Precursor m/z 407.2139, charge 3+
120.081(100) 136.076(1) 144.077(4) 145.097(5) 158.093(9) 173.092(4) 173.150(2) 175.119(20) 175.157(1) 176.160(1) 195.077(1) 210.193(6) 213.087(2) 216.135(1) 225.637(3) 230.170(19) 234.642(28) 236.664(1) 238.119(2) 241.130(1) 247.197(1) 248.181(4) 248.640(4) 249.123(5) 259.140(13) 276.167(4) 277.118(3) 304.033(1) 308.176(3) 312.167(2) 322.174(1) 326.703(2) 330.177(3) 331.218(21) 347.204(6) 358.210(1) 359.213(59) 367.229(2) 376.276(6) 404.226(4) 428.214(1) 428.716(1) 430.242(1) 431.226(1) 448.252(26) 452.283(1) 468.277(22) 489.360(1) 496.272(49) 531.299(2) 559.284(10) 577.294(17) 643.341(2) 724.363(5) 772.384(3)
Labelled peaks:
* 175.119 = y1 +R
* 276.167 = y2 +T
* 347.204 = y3 +A
* 448.252 = y4 +T
* 577.294 = y5 +E
* 724.363 = y6 +F
* 359.213 = b1 +(+229.16)-E
* 496.272 = b2 +H
* 248.640 = b2 2+
* 643.341 = b3 +F
* 322.174 = b3 2+
* 772.384 = b4 +E
* 158.093 = y1-NH3
* 259.140 = y2-NH3
* 330.177 = y3-NH3
* 430.242 = y4-H2O
* 431.226 = y4-NH3
* 559.284 = y5-H2O
* 428.214 = b5-H2O 2+
* 331.218 = a1
* 468.277 = a2
* 145.097 = int(TA-CO)
* 173.092 = int(TA)
* 249.123 = int(FE-CO)
* 277.118 = int(FE)
* 120.081 = imm(F)
* 230.170 = intact tag
* 428.716 = b5-H2O 2+ iso1
Putative IDs:
1) (+229.16)-EHFETATR, 99%
Mods: a TMT 6/10/11-plex tag on the N-terminus | Formula: C50[13C]4H83N14[15N]O17 | Theoretical neutral mass: 1218.6196 Da | Precursor error: +0.2 ppm | Explained intensity: 83% | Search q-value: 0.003 | Precursor neutral mass: 1218.620 Da | Cleavage: one end was not made by the enzyme | Residues whose order the peaks leave open: none

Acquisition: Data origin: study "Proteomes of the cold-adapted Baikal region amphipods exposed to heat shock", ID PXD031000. Sample details: organism: Eulimnogammarus cyaneus; material: whole body; mixed conditions: heat shock (24.6 °C, 24 h), control 6 °C before and after exposition, pooled reference. Peptides were generated by digestion with trypsin. The spectra were recorded on Q Exactive. Processing: isotope clusters collapsed and converted to charge 1; other peaks left as measured.